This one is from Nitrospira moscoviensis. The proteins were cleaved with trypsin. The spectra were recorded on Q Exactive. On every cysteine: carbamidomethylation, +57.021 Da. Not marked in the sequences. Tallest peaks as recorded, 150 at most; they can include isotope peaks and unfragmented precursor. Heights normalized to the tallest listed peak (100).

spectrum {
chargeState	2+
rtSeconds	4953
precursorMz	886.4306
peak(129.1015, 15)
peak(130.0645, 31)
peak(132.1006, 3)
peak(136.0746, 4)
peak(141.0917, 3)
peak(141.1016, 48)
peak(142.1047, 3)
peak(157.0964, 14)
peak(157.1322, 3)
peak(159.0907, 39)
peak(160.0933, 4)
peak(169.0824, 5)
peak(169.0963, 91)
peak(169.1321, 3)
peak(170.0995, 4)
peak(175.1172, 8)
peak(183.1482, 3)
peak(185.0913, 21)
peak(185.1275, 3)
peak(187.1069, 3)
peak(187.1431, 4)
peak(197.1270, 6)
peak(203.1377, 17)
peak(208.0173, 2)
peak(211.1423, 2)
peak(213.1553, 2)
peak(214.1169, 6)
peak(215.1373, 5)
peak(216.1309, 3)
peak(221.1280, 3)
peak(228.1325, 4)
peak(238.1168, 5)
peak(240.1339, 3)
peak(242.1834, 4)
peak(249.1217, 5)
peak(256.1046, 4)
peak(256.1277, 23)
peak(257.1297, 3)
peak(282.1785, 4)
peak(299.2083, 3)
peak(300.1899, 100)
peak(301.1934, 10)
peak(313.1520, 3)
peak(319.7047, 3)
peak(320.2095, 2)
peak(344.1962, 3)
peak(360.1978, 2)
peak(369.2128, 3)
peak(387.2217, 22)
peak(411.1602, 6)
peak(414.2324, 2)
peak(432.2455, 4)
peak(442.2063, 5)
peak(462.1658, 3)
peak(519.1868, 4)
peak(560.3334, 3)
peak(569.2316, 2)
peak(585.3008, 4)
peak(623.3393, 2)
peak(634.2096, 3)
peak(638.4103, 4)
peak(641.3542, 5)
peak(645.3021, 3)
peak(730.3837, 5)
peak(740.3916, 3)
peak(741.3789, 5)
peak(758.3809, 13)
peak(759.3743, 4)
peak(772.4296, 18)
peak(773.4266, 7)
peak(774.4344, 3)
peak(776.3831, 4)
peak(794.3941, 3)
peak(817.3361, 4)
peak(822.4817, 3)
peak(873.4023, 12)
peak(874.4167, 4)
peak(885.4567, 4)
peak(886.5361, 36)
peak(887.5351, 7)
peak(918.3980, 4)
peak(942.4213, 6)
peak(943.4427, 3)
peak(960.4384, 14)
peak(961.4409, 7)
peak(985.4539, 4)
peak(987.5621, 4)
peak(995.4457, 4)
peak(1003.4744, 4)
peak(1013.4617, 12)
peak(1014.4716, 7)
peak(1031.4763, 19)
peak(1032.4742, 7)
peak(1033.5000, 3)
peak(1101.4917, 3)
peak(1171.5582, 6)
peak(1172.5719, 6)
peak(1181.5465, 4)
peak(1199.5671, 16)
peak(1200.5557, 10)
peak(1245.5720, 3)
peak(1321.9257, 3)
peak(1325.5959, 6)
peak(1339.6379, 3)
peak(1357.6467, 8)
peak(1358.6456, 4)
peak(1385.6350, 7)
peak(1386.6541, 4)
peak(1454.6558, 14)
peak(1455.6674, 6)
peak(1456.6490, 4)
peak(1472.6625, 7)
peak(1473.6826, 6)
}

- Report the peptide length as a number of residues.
  A total of 17 residues.

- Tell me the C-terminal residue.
  That is leucine or isoleucine (L/I).

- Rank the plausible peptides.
  ITFTGTHN[Deamidated]SAPAWSPAL, probability 95%

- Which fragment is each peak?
  300.19 y3, 159.09 immonium W, 256.13 internal SAP, 387.22 y4, 1031.48 b10, 203.14 y2, 1199.57 b12, 1454.66 b14-H2O, 960.44 b9, 758.38 b7, 1013.46 b10-H2O, 873.40 b8, 301.19 y3 isotope, 1357.65 a13, 1385.64 b13, 961.44 b9 isotope, 1014.47 b10-H2O isotope, 1032.47 b10 isotope, 1472.66 b14, 1455.67 b14-H2O isotope, 197.13 b2-H2O, 942.42 b9-H2O, 411.16 internal GTHN[Deamidated], 730.38 a7, 741.38 y7, 442.21 internal PAWS, 238.12 internal SAP-H2O, 215.14 b2, 160.09 immonium W isotope, 1003.47 a10, 187.14 a2, 1358.65 a13 isotope, 282.18 y3-H2O, 1181.55 b12-H2O, 369.21 y4-H2O, 344.20 b3-H2O, 132.10 y1, 185.13 y2-H2O, 257.13 internal SAP isotope, 240.13 internal APA

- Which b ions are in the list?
  b2, b7, b8, b9, b10, b12, b13 and b14.

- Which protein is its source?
  Protein TolB (tolB, A0A0K2GGW8), residues 426 to 442.

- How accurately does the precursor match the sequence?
  Calculation gives m/z 886.4361, hence an error of -6.2 ppm.